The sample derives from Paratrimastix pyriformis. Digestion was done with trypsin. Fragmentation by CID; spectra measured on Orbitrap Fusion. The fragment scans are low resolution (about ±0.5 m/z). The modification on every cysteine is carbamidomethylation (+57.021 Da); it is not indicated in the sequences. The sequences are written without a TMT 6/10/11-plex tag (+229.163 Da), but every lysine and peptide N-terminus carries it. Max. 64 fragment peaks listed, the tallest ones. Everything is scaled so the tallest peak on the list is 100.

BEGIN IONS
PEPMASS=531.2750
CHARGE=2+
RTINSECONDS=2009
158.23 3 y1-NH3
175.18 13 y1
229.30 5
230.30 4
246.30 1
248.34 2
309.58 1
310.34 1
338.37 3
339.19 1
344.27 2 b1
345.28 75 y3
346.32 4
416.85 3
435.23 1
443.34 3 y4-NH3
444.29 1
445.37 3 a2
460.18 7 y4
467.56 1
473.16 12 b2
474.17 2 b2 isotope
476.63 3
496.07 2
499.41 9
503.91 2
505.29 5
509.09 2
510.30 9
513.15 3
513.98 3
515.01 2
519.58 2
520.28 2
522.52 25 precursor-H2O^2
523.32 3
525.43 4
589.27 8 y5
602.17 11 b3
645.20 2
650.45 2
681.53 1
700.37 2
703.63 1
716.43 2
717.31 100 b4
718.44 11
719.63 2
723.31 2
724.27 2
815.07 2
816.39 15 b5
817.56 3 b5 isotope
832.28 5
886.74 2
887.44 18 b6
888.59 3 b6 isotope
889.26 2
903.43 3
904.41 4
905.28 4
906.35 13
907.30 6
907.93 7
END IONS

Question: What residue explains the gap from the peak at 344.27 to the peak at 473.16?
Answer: The separation is 128.89, consistent with glutamate (E) at residue mass 129.04.

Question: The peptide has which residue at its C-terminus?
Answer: Arginine (R)

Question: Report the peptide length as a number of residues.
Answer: 7 residues.

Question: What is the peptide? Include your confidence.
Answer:
1) NEEDVAR, 99%

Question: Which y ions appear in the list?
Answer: y1, y3, y4 and y5.

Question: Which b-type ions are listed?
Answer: b1, b2, b3, b4, b5 and b6.

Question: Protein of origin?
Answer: Glycine-rich RNA binding protein (PAPYR_9071, A0ABQ8U990), residues 334 to 340.

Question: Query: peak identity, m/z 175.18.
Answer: mz=175.18; ion=y1; description=the last residue (R), charge 1+